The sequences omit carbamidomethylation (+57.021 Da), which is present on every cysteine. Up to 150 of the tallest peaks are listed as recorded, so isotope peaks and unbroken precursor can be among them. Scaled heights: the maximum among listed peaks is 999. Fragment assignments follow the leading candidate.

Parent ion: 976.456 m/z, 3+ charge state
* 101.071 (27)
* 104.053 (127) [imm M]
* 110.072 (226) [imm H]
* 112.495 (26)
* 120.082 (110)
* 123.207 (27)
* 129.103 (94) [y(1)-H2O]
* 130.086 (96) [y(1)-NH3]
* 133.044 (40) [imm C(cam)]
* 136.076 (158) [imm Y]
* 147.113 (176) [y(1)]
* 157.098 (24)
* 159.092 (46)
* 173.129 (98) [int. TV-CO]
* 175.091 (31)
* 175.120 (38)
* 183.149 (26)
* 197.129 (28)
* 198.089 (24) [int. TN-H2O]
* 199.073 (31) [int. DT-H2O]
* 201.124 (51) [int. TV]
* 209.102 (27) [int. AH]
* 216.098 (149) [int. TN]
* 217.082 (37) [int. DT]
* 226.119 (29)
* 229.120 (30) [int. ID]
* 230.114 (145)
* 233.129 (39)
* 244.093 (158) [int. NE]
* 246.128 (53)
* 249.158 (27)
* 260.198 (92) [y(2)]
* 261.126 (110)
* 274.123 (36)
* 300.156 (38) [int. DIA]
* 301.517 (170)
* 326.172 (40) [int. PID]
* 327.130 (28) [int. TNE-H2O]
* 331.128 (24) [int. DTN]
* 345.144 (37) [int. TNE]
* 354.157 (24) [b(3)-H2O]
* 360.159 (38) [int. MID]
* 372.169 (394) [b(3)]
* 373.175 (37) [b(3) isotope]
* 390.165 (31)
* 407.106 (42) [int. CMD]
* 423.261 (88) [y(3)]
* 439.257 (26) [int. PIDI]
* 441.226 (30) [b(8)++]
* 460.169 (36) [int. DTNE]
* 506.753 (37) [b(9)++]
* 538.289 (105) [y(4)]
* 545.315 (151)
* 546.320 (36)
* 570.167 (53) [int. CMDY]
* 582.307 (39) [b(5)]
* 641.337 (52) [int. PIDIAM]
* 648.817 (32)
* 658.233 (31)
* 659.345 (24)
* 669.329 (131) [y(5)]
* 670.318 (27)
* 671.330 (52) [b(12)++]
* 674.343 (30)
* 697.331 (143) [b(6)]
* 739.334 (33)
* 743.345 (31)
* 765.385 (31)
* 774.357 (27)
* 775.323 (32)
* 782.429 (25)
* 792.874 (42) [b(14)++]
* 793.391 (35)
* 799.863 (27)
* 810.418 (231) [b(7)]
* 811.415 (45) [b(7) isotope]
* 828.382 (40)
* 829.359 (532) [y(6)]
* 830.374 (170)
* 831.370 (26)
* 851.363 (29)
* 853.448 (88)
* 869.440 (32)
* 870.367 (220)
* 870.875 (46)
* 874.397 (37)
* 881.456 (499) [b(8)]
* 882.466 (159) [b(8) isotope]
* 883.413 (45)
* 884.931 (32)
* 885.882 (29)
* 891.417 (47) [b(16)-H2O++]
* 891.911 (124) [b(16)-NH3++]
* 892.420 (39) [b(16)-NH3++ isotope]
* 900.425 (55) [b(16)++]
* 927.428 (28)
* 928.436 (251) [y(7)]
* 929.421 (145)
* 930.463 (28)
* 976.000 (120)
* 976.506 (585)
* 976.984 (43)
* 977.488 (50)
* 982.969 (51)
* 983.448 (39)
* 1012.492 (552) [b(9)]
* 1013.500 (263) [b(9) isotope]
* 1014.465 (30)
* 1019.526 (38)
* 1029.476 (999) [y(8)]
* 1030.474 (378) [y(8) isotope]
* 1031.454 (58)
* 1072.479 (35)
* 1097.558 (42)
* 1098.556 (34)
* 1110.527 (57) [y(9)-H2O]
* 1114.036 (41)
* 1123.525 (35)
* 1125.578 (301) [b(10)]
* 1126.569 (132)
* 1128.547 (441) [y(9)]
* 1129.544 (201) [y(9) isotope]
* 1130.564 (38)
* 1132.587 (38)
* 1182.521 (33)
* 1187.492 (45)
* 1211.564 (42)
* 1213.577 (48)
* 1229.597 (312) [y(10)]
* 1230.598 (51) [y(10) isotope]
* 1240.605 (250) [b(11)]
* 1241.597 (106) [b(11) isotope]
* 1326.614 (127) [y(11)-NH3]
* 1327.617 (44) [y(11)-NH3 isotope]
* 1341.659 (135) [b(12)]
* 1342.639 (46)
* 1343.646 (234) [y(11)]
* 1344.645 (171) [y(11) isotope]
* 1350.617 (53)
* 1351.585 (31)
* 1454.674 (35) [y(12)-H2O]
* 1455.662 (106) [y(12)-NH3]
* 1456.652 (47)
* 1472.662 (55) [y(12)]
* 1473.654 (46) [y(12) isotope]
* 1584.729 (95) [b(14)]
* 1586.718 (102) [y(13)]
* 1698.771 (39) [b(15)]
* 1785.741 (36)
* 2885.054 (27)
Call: YAHPIDIAMIDTNENTVTVCMDYIK (confident)
Share of listed intensity explained: 70%

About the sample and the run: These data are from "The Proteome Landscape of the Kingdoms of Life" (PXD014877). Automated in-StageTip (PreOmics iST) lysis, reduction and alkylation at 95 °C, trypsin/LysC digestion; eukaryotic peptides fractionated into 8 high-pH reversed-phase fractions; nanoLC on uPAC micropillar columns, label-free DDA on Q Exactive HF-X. Experimental condition: organism: Gallus gallus; fraction: high-pH fraction 7. Proteins were subjected to digestion with trypsin. Precursors were fragmented using HCD.